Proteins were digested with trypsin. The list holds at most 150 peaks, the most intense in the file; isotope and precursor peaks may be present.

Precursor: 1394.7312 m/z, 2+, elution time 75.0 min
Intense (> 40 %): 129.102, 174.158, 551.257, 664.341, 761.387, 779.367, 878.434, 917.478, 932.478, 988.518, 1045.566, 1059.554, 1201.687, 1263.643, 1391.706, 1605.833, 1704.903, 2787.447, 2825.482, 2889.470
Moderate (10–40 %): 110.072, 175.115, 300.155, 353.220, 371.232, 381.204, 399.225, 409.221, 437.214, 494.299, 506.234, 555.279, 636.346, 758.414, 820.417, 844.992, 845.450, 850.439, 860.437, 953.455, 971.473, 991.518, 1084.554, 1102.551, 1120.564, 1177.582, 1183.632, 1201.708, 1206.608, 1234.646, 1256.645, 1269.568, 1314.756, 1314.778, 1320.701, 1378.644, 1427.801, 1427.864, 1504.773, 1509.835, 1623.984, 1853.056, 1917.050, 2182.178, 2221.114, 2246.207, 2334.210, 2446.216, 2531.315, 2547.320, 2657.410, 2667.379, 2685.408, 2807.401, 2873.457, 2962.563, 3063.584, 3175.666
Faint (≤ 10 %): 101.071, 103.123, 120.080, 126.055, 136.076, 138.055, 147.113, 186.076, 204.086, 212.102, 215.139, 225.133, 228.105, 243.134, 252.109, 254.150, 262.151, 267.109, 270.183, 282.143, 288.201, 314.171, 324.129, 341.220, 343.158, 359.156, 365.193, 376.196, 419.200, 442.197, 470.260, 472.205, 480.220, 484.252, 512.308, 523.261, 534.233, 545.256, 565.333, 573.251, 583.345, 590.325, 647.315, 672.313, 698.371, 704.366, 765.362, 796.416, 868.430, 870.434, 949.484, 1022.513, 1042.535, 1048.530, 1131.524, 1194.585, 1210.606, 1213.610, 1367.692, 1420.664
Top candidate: ELGVLADGDTIVTIQGFAAGVGNSNTLR (99%)
Modified residues: none | Theoretical neutral mass: 2787.4403 Da | Explained intensity: 28% | Cleavages seen: 19 of 27 | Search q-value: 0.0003 | Neutral mass: 2787.448 Da
What each peak is: y2+ (288.201) | y5+ (590.325) | y6+ (704.366) | y7+ (761.387) | y9+ (917.478) | y10+ (988.518) | y11+ (1059.554) | y13+ (1263.643) | y14+ (1391.706) | y15+ (1504.773) | y16+ (1605.833) | y17+ (1704.903) | b2+ (243.134) | b3+ (300.155) | b4+ (399.225) | b5+ (512.308) | b6+ (583.345) | b7+ (698.371) | b10+ (971.473) | b11+ (1084.554) | b12+ (1183.632) | y11-NH3+ (1042.535) | b3-H2O+ (282.143) | b5-H2O+ (494.299) | b6-H2O+ (565.333) | b10-H2O+ (953.455) | a2+ (215.139) | internal LGV (270.183) | internal GVLA (341.220) | immonium Q (101.071) | immonium F (120.080)